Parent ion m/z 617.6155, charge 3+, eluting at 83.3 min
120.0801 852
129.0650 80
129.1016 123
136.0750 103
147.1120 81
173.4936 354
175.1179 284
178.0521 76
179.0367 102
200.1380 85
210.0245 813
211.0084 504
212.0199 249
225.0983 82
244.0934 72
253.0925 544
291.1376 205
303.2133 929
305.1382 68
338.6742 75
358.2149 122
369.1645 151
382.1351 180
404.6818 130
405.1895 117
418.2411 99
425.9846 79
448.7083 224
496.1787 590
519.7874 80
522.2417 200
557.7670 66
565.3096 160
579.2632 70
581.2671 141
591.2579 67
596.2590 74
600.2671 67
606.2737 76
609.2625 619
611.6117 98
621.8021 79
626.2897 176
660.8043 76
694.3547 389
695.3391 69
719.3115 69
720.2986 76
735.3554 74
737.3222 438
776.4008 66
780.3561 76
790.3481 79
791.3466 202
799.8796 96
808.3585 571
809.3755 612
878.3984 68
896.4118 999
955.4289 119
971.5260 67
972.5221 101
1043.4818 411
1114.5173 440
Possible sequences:
1) DHENIQAFSDEFDKR, 0.99
Modifications: none
Chemical formula: C79H115N23O29
Mass error: +0.8 ppm
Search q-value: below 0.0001
Source protein: Protein mono-ADP-ribosyltransferase PARP14 (Parp14, Q2EMV9)
Location: 1187-1201
Observed mass: 1849.825 Da
Residues whose order the peaks leave open: D1-H2
Explained peaks: 120.0801 is Imm-F | 175.1179 is y1 | 225.0983 is a2 | 244.0934 is internal-EN | 253.0925 is b2 | 303.2133 is y2 | 305.1382 is b5^2 | 338.6742 is y5-18^2 | 369.1645 is b6^2 | 382.1351 is b3 | 404.6818 is b7^2 | 405.1895 is y6^2 | 418.2411 is y3 | 448.7083 is y7^2 | 496.1787 is b4 | 522.2417 is y8^2 | 557.7670 is y9^2 | 565.3096 is y4 | 581.2671 is a5 | 591.2579 is b5-18 | 609.2625 is b5 | 611.6117 is p-18^3 | 694.3547 is y5 | 719.3115 is b6-18 | 720.2986 is b6-17 | 735.3554 is y12^2 | 737.3222 is b6 | 790.3481 is b7-18 | 799.8796 is y13^2 | 808.3585 is b7 | 809.3755 is y6 | 878.3984 is y7-18 | 896.4118 is y7 | 955.4289 is b8 | 1043.4818 is y8 | 1114.5173 is y9

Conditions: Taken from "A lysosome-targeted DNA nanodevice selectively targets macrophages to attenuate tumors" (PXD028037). Organism: Mus musculus. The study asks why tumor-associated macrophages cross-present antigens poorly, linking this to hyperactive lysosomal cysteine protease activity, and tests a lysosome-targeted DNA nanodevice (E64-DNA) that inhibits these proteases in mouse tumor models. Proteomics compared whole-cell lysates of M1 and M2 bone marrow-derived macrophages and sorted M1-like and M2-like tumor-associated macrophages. Digestion was done with trypsin. Acquisition: HCD on Orbitrap Fusion Lumos.